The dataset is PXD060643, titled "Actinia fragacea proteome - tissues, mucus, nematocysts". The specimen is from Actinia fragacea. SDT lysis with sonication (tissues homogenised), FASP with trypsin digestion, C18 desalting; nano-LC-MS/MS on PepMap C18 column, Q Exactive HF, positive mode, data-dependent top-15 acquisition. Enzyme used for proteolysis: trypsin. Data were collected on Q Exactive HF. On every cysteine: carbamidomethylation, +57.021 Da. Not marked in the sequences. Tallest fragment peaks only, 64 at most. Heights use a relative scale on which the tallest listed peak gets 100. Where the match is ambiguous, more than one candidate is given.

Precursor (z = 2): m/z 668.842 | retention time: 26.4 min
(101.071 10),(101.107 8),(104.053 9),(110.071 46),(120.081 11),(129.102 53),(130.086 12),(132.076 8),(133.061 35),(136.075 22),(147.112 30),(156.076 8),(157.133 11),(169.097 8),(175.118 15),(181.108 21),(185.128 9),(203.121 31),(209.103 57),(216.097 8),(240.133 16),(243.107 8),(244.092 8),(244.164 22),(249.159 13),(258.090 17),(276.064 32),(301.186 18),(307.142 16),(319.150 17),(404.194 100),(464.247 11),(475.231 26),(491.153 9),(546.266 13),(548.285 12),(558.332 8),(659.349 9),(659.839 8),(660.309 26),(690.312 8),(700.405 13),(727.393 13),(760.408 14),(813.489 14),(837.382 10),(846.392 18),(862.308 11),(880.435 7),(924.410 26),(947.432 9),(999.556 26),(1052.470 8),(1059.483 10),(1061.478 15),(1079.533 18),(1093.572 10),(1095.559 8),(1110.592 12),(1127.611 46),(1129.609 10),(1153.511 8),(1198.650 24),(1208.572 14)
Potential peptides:
#1 KEAQDLFTAGEK (prob. 90%)
Modifications: none
Chemical formula: C58H93N15O21
Monoisotopic mass: 1335.6670 Da
Cleavages seen: 4 of 11
From protein: Annexin (LOC116308481, A0A6P8JAL5)
Protein positions: 386-397
Residues the ladder does not order: A3-Q4, D5-E11
Ions assigned:
129.102  y1-H2O
147.112  y1
301.186  a3
1079.533  y10
240.133  b2-H2O
1208.572  y11
130.086  y1-NH3
120.081  imm(F)
101.071  imm(Q)
659.839  p-H2O^2
101.107  a1
880.435  y8